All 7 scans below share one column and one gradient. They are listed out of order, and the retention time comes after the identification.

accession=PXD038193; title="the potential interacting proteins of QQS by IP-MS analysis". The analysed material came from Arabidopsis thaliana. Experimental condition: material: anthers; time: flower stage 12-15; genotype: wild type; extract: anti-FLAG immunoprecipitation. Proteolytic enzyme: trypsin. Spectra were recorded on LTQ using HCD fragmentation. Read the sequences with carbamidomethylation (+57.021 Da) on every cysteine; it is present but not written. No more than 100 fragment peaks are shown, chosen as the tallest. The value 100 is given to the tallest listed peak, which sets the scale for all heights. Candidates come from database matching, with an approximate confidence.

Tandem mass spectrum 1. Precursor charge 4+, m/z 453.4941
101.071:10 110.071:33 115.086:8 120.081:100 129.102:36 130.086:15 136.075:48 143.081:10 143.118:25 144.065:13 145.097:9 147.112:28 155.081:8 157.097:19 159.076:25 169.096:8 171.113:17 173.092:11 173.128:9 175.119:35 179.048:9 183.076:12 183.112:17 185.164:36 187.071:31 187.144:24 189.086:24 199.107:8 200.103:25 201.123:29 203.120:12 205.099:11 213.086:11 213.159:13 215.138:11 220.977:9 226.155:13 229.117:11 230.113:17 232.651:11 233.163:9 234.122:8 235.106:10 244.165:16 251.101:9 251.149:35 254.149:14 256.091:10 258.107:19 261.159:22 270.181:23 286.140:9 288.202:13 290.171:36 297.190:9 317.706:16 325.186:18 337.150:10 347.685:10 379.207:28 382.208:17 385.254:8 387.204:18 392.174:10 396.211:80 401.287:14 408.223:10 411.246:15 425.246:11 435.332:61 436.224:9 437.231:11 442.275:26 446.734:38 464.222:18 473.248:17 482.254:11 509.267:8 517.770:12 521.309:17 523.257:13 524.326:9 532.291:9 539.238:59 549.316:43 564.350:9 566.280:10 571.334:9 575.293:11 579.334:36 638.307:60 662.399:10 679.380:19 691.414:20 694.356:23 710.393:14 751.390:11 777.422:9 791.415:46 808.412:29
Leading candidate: LHQLGLDAATPDHGPIR
Reliability: secure
Interpreted peaks: 396.21 (y7++) | 791.42 (y7+) | 549.32 (b5+) | 446.73 (y8++) | 579.33 (y5+) | 290.17 (y5++) | 175.12 (y1+) | 251.15 (b2+) | 110.07 (immonium H) | 379.21 (b3+) | 442.28 (y4+) | 694.36 (y6+) | 258.11 (int. DAA) | 387.20 (y7-H2O++) | 473.25 (y9-H2O++) | 288.20 (y2+) | 517.77 (y10++) | 482.25 (y9++) | 425.25 (y4-NH3+) | 575.29 (y11++) | 566.28 (y11-H2O++) | 347.69 (y6++) | 662.40 (b6+) | 101.07 (immonium Q) | 777.42 (b7+) | 286.14 (int. GLD) | 532.29 (b5-NH3+) | 385.25 (y3+)
RT: 25.8 min

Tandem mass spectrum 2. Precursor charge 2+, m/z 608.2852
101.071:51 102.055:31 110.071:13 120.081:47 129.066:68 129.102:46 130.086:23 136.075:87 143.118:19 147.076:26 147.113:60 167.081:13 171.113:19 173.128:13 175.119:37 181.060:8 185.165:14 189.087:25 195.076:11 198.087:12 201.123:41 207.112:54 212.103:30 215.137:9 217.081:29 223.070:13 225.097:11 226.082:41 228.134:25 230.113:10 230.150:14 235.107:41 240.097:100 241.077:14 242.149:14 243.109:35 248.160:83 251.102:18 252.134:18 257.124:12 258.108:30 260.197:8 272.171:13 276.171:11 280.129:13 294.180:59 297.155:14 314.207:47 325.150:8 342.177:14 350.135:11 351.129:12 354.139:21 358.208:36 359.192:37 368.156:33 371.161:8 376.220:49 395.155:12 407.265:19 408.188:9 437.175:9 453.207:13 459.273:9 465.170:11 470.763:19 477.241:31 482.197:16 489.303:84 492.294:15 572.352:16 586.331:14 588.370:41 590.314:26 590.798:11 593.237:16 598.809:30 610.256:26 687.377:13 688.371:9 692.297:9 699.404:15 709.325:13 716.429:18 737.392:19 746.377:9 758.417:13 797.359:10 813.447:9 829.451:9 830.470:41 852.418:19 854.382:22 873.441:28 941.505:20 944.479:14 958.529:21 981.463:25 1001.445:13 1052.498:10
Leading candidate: YAEDFISNTR
Reliability: secure
Interpreted peaks: 136.08 (immonium Y) | 207.11 (a2+) | 120.08 (immonium F) | 235.11 (b2+) | 175.12 (y1+) | 477.24 (y4+) | 102.06 (immonium E) | 981.46 (y8+) | 852.42 (y7+) | 737.39 (y6+) | 1052.50 (y9+)
RT: 23.3 min

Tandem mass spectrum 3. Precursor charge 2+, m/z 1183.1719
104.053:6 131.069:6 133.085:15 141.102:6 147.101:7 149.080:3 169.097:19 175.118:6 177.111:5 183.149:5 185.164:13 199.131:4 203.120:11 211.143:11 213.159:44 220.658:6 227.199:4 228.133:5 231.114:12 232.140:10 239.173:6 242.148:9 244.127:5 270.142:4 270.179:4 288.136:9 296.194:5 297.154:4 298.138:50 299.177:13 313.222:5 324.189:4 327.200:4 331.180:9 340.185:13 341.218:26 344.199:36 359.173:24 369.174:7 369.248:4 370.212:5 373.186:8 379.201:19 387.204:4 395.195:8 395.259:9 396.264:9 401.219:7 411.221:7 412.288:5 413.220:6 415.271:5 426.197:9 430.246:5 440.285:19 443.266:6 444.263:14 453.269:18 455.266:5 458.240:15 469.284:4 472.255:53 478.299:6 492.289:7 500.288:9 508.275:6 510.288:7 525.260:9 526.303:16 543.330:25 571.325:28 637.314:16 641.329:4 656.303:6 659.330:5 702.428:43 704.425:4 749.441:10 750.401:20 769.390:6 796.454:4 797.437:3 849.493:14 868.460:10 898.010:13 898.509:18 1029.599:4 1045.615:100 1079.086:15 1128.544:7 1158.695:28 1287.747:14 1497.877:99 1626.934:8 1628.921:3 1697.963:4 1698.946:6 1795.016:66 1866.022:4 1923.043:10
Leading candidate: LVMVGAPAEPLELPVFPLIFGR
Reliability: secure
Interpreted peaks: 1045.62 (y9+) | 1497.88 (y13+) | 1795.02 (y16+) | 298.14 (int. PAE) | 213.16 (b2+) | 702.43 (y6+) | 344.20 (b3+) | 1158.70 (y10+) | 571.33 (b6+) | 543.33 (a6+) | 359.17 (int. MVGA) | 169.10 (int. AP) | 453.27 (int. PLEL) | 898.51 (y16++ isotope) | 637.31 (int. PAEPLE) | 849.49 (y7+) | 1287.75 (y11+) | 340.19 (int. EPL) | 185.16 (a2+) | 898.01 (y16++) | 231.11 (int. VM) | 203.12 (int. VM-CO) | 211.14 (int. PL) | 232.14 (y2+) | 868.46 (b9+) | 749.44 (y13++) | 1923.04 (y18+) | 288.14 (int. MVG) | 500.29 (b5+) | 1626.93 (y14+) | 411.22 (int. AEPL) | 369.17 (int. APAE) | 492.29 (y4+) | 175.12 (y1+) | 104.05 (immonium M) | 443.27 (b4+) | 508.28 (int. PAEPL) | 141.10 (int. AP-CO) | 228.13 (int. VGA) | 415.27 (a4+) | 183.15 (int. PL-CO) | 1697.96 (y15+) | 297.15 (int. GAPA) | 1866.02 (y17+) | 387.20 (int. VMVG)
RT: 56.8 min

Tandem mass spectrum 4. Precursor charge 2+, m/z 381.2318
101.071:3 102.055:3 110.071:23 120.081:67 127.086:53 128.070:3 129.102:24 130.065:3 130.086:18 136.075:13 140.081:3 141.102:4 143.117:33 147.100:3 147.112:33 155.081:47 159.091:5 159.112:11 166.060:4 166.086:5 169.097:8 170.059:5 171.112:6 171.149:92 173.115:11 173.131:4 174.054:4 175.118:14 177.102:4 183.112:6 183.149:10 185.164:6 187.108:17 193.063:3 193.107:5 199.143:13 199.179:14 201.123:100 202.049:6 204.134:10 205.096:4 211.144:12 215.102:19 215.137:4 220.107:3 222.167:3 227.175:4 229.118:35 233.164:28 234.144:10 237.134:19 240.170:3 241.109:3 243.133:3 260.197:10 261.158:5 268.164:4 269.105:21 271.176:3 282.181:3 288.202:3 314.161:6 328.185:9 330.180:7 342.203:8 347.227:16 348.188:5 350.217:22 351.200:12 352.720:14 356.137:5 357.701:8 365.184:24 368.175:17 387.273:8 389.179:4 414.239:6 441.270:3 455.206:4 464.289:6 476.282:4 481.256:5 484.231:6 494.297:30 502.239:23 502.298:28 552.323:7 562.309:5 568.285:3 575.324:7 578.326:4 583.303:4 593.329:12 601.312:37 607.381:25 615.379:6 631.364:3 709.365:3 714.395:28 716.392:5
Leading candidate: GPIFSLK
Reliability: secure
Interpreted peaks: 120.08 (immonium F) | 127.09 (a2+) | 155.08 (b2+) | 147.11 (y1+) | 494.30 (y4+) | 607.38 (y5+) | 129.10 (y1-H2O+) | 130.09 (y1-NH3+) | 347.23 (y3+) | 352.72 (y6++) | 260.20 (y2+) | 330.18 (int. IFS-H2O) | 348.19 (int. IFS) | 268.16 (b3+) | 476.28 (y4-H2O+) | 240.17 (a3+)
Probably co-isolated: VVDLIVHMSK [z=3] - 199.14 (b2+) | 234.14 (y2+) | 365.18 (y3+) | 502.24 (y4+) | 601.31 (y5+) | 714.40 (y6+)
RT: 30.8 min

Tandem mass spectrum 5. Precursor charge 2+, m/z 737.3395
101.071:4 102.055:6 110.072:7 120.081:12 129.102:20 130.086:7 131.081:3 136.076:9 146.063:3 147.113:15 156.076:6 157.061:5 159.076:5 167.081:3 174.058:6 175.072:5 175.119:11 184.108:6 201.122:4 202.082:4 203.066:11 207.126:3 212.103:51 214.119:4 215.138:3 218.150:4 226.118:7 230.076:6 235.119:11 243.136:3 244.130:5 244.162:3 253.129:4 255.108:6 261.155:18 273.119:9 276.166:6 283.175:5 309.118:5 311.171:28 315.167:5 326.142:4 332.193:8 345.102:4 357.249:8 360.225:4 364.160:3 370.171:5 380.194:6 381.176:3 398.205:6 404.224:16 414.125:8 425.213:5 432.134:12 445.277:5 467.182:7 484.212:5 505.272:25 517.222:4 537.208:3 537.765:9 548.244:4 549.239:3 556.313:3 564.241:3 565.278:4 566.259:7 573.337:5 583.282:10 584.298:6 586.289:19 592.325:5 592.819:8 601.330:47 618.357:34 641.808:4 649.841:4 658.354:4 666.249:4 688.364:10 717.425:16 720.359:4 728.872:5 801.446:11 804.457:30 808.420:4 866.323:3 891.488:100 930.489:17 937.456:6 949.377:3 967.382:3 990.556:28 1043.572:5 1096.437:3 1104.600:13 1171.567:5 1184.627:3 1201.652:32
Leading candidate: [+42.0106]-MEPHEAETFVNK
Reliability: secure
Interpreted peaks: 129.10 (y1-H2O+) | 586.29 (y10++) | 261.16 (y2+) | 147.11 (y1+) | 120.08 (immonium F) | 537.77 (y9++) | 130.09 (y1-NH3+) | 110.07 (immonium H) | 937.46 (y8+) | 102.06 (immonium E) | 174.06 (b1+) | 244.13 (y2-NH3+) | 1171.57 (y10+) | 720.36 (y6-NH3+) | 641.81 (y11-H2O++) | 808.42 (y7+) | 666.25 (b5+) | 360.23 (y3+) | 1096.44 (b9-H2O+) | 866.32 (b7+) | 146.06 (a1+) | 949.38 (b8-H2O+) | 967.38 (b8+) | 537.21 (b4+)
RT: 27.8 min

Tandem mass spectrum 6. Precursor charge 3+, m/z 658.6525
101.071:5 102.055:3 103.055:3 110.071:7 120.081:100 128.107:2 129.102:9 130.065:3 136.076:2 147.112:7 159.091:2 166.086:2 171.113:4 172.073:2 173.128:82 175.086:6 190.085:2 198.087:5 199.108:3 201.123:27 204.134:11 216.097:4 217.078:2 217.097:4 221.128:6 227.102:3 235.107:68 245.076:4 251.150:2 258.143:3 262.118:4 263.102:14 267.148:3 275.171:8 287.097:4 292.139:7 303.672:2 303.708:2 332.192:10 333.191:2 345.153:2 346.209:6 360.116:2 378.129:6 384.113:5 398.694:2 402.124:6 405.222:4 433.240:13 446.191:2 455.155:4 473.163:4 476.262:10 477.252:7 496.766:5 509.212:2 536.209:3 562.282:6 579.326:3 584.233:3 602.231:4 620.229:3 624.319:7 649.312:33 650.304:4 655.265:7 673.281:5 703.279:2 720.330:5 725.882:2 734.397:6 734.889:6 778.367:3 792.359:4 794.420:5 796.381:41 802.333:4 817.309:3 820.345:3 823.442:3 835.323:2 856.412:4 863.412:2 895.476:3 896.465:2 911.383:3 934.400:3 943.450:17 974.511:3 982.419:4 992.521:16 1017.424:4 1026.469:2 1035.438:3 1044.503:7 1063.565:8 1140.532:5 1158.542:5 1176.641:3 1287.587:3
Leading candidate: DFDEPGHLAPTGLFMAGAK
Reliability: secure
Interpreted peaks: 120.08 (immonium F) | 235.11 (a2+) | 201.12 (y2-NH3+) | 992.52 (y10+) | 263.10 (b2+) | 476.26 (int. PGHLA) | 129.10 (y1-H2O+) | 275.17 (y3+) | 1063.57 (y11+) | 147.11 (y1+) | 292.14 (int. PGH) | 624.32 (y6+) | 110.07 (immonium H) | 477.25 (y5+) | 346.21 (y4+) | 734.40 (y15++) | 378.13 (b3+) | 496.77 (y10++) | 794.42 (y8+) | 405.22 (int. PGHL) | 245.08 (int. DE) | 856.41 (y17++) | 171.11 (int. GL) | 982.42 (b9+) | 102.06 (immonium E) | 974.51 (y10-H2O+) | 895.48 (y9+) | 1176.64 (y12+) | 911.38 (b8+) | 199.11 (int. PT) | 258.14 (y3-NH3+) | 227.10 (int. EP) | 360.12 (b3-H2O+) | 251.15 (int. HL) | 725.88 (y15-NH3++)
RT: 48.9 min

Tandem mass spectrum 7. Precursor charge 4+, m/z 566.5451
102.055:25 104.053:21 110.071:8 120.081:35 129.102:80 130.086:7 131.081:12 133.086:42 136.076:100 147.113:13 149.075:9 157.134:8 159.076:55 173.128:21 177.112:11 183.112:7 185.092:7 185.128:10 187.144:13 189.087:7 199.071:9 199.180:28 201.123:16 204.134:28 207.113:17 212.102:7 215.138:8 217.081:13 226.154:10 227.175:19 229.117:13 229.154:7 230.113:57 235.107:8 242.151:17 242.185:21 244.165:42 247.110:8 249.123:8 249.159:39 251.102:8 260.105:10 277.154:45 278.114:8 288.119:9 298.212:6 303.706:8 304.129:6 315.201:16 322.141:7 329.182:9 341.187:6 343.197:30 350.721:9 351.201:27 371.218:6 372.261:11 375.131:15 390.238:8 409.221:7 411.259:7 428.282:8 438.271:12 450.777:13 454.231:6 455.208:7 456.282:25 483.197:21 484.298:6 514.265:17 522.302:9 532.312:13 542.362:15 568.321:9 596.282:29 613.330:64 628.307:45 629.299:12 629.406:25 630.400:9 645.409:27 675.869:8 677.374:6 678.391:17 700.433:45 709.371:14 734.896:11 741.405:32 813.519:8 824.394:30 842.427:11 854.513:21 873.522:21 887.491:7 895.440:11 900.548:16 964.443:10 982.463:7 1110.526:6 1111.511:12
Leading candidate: EFSHLLDASEAYSIASGLKPK
Reliability: secure
Interpreted peaks: 136.08 (immonium Y) | 129.10 (y1-H2O+) | 700.43 (y7+) | 244.17 (y2+) | 120.08 (immonium F) | 824.39 (b7-H2O+) | 596.28 (b5-H2O+) | 102.06 (a1+) | 629.41 (y6+) | 483.20 (b4-H2O+) | 900.55 (y9+) | 315.20 (y6++) | 542.36 (y5+) | 709.37 (b6-H2O+) | 450.78 (y9++) | 147.11 (y1+) | 532.31 (y10++) | 1111.51 (b10-H2O+) | 895.44 (b8-H2O+) | 372.26 (y3+) | 226.15 (y2-H2O+) | 288.12 (int. ASE) | 329.18 (int. IASG) | 350.72 (y7++) | 675.87 (y13++) | 110.07 (immonium H) | 249.12 (a2+) | 813.52 (y8+) | 130.09 (y1-NH3+) | 982.46 (b9-H2O+) | 322.14 (int. AYS) | 304.13 (int. AYS-H2O)
Probably co-isolated: TGALLLDGNTLNYFGK [z=3] - 159.08 (b2+) | 204.13 (y2+) | 230.11 (b3+) | 343.20 (b4+) | 351.20 (y3+) | 456.28 (b5+) | 514.27 (y4+) | 628.31 (y5+)
RT: 50.6 min